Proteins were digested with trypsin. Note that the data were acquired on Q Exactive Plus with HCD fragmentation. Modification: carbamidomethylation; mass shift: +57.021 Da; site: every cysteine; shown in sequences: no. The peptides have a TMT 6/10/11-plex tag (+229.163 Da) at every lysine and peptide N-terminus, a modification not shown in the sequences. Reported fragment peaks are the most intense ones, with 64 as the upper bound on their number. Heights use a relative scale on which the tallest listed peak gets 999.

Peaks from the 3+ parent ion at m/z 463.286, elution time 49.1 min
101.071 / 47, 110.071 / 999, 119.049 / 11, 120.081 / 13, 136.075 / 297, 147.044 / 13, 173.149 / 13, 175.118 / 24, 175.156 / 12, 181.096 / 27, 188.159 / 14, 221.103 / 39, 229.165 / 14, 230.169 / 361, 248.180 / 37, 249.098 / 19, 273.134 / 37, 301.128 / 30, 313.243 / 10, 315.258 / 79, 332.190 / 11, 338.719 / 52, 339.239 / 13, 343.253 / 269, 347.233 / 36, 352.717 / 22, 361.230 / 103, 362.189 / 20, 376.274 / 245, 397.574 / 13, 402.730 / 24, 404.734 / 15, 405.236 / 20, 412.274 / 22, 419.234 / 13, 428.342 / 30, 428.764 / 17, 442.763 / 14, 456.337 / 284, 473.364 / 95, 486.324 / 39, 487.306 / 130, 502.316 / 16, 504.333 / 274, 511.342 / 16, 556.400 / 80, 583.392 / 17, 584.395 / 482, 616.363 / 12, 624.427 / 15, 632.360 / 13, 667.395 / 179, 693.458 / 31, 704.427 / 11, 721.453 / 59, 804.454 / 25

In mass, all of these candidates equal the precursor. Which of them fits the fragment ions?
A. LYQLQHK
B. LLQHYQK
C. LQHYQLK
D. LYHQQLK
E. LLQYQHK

(B)

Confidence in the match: very high, 99%
Peak labels: 101.071: Q immonium, 110.071: H immonium, 136.075: Y immonium, 230.169: cleaved tag, 273.134: int HY-28, 301.128: int HY, 315.258: a1, 343.253: b1, 352.717: b4-17^2, 361.230: b4^2, 376.274: y1, 402.730: y4^2, 428.342: a2, 442.763: b5^2, 456.337: b2, 486.324: y2-18, 487.306: y2-17, 504.333: y2, 556.400: a3, 584.395: b3, 667.395: y3, 693.458: a4, 704.427: b4-17, 721.453: b4, 804.454: y4